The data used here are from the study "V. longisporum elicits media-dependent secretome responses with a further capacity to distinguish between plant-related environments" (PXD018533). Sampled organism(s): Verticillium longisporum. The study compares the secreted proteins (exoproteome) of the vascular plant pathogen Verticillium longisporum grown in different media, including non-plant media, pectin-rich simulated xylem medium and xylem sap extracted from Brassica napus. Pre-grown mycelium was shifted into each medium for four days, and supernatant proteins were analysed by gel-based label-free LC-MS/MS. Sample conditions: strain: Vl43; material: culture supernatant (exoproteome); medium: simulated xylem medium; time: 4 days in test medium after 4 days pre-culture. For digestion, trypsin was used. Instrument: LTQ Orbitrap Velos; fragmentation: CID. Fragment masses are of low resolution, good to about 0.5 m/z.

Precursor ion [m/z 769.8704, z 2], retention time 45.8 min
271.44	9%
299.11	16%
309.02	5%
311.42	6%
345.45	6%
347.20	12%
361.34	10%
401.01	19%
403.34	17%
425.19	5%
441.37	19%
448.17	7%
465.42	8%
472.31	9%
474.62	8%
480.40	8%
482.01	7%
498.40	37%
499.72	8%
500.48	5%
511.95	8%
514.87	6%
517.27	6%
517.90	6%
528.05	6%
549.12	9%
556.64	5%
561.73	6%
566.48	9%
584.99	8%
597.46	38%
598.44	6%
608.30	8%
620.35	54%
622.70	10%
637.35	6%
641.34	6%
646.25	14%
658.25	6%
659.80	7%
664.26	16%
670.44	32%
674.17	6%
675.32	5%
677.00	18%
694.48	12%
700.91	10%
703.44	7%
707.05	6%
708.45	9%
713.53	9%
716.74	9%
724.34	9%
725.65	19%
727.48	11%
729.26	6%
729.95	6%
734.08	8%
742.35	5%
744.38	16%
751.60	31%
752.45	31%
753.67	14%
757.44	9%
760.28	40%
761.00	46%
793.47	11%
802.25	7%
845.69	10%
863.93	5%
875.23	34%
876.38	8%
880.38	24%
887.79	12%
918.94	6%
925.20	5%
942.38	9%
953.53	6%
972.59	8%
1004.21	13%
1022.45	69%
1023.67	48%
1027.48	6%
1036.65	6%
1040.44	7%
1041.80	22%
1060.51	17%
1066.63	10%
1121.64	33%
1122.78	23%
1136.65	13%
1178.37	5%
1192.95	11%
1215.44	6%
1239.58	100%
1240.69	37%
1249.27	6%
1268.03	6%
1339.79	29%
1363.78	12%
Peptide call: AQFAVFDYVHADR (99%)
Chemical formula: C71H99N19O20 | Theoretical neutral mass: 1537.7314 Da | Explained intensity: 34% | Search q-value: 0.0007 | Neutral mass: 1537.726 Da
What each peak is:
* 347.20 = b3
* 361.34 = y3
* 480.40 = y4-H2O
* 498.40 = y4
* 511.95 = y8(2+)
* 517.27 = b5
* 597.46 = y5
* 598.44 = y5 isotope
* 664.26 = b6
* 670.44 = y11(2+)
* 742.35 = y6-H2O
* 760.28 = y6
* 761.00 = precursor-H2O(2+)
* 875.23 = y7
* 876.38 = y7 isotope
* 942.38 = b8
* 1022.45 = y8
* 1041.80 = b9
* 1121.64 = y9
* 1122.78 = y9 isotope
* 1339.79 = y11